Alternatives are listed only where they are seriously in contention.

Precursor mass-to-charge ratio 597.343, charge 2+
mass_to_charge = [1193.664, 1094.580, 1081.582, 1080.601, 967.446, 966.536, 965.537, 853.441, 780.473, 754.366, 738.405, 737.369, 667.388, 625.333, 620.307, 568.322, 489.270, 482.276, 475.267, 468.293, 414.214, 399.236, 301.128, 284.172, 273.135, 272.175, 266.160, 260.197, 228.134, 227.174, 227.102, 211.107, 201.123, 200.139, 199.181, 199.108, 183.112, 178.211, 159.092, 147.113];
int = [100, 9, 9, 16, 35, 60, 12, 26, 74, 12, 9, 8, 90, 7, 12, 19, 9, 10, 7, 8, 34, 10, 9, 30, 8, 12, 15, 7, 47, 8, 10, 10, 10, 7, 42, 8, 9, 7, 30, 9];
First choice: INWIVNAVHK [0.99]
Mods: none | Molecular formula: C56H88N16O13 | Monoisotopic mass: 1192.6717 Da | Matched intensity: 49% | Bonds covered: 7 of 9 | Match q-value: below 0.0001 | Measured neutral mass: 1192.671 Da | Order not fixed by the main ion series: N6-V8
Fragment assignments: 147.113 = y1 | 159.092 = immonium W | 200.139 = a2 | 211.107 = b2-NH3 | 228.134 = b2 | 266.160 = y2-H2O | 273.135 = int. NW-CO | 284.172 = y2 | 301.128 = int. NW | 399.236 = int. WIV | 414.214 = b3 | 475.267 = y8-NH3++ | 568.322 = y5 | 667.388 = y6 | 780.473 = y7 | 1080.601 = y9

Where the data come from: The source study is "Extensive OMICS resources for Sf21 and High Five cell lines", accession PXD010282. Species listed for the study: Spodoptera frugiperda and Trichoplusia ni. Conditions of this sample: strain: High Five; material: cells; extract: tryptic peptides, high pH reversed-phase prefractionated; method: MaxQuant Andromeda peak list, HCD FTMS. The protease used was trypsin. The peak lists were processed by MaxQuant, which moves fragments of known charge to their 1+ m/z.